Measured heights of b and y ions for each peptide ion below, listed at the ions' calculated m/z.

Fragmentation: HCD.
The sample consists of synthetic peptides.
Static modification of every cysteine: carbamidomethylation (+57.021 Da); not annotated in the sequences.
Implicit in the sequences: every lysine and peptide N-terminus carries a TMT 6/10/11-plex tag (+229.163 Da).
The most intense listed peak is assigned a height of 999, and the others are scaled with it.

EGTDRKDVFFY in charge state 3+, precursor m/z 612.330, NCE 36
[182.081, 629] "y1"
[329.150, 444] "y2"
[359.213, 481] "b1"
[394.709, 111] "b5(2+)"
[416.234, 111] "b2"
[517.282, 259] "b3"
[602.340, 888] "y7(2+)"
[630.851, 481] "b7(2+)"
[632.309, 999] "b4"
[680.385, 185] "b8(2+)"
[710.377, 148] "y9(2+)"
[738.888, 518] "y10(2+)"
[753.919, 333] "b9(2+)"
[788.410, 111] "b5"
[827.454, 111] "b10(2+)"
[1047.571, 148] "y6"

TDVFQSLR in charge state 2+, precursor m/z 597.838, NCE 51
[175.119, 390] "y1"
[288.203, 50] "y2"
[331.218, 80] "b1"
[375.235, 20] "y3"
[446.245, 999] "b2"
[503.294, 20] "y4"
[545.313, 360] "b3"
[650.362, 20] "y5"
[692.382, 110] "b4"
[749.430, 70] "y6"
[820.440, 30] "b5"
[864.457, 10] "y7"

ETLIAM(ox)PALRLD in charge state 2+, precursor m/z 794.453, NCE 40
[247.129, 90] "y2"
[359.213, 889] "b1"
[403.230, 120] "y3"
[416.223, 110] "y7(2+)"
[460.260, 769] "b2"
[516.314, 50] "y4"
[573.345, 999] "b3"
[587.351, 20] "y5"
[671.392, 70] "b10(2+)"
[684.404, 420] "y6"
[686.429, 889] "b4"
[757.466, 929] "b5"
[904.501, 120] "b6"

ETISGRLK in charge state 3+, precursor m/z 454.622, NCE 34
[245.184, 70] "y2(2+)"
[323.234, 40] "y3(2+)"
[351.745, 80] "y4(2+)"
[359.213, 180] "b1"
[376.276, 999] "y1"
[395.261, 50] "y5(2+)"
[437.253, 739] "b6(2+)"
[451.803, 120] "y6(2+)"
[460.260, 509] "b2"
[489.360, 729] "y2"
[493.795, 100] "b7(2+)"
[502.327, 440] "y7(2+)"
[573.345, 420] "b3"
[660.377, 220] "b4"
[717.398, 100] "b5"

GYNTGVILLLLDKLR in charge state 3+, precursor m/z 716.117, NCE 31
[175.119, 210] "y1"
[287.192, 50] "b1"
[323.234, 999] "y3(2+)"
[380.748, 30] "y4(2+)"
[437.290, 40] "y5(2+)"
[450.255, 40] "b2"
[493.832, 40] "y6(2+)"
[550.374, 70] "y7(2+)"
[606.916, 90] "y8(2+)"
[645.461, 60] "y3"
[663.458, 150] "y9(2+)"
[722.367, 190] "b5"
[741.503, 40] "y11(2+)"
[760.488, 170] "y4"
[792.026, 50] "y12(2+)"
[821.435, 420] "b6"
[849.048, 80] "y13(2+)"
[873.572, 280] "y5"
[930.074, 110] "b13(2+)"
[930.580, 140] "y14(2+)"
[934.520, 300] "b7"
[986.616, 519] "b14(2+)"
[1047.604, 200] "b8"
[1099.740, 230] "y7"
[1160.688, 90] "b9"
[1212.824, 120] "y8"
[1273.772, 70] "b10"
[1325.908, 60] "y9"
[1501.883, 230] "b12"

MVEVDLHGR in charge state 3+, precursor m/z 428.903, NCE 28
[175.119, 100] "y1"
[185.103, 709] "y3(2+)"
[232.140, 509] "y2"
[241.645, 869] "y4(2+)"
[299.159, 230] "y5(2+)"
[348.693, 200] "y6(2+)"
[361.211, 240] "b1"
[369.199, 949] "y3"
[413.214, 10] "y7(2+)"
[460.279, 549] "b2"
[462.749, 10] "y8(2+)"
[482.283, 420] "y4"
[527.284, 20] "b7(2+)"
[589.322, 999] "b3"
[597.310, 579] "y5"
[688.390, 130] "b4"
[696.379, 100] "y6"
[803.417, 629] "b5"
[825.421, 30] "y7"
[916.501, 80] "b6"
[924.490, 10] "y8"

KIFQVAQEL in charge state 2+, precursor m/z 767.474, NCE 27
[132.102, 20] "y1"
[261.145, 30] "y2"
[389.203, 60] "y3"
[460.240, 30] "y4"
[488.323, 90] "b4(2+)"
[537.857, 250] "b5(2+)"
[573.376, 260] "b6(2+)"
[587.428, 30] "b1"
[637.405, 639] "b7(2+)"
[687.367, 10] "y6"
[700.512, 30] "b2"
[701.927, 999] "b8(2+)"
[847.581, 20] "b3"
[975.639, 30] "b4"
[1074.708, 60] "b5"
[1145.745, 70] "b6"
[1273.803, 20] "b7"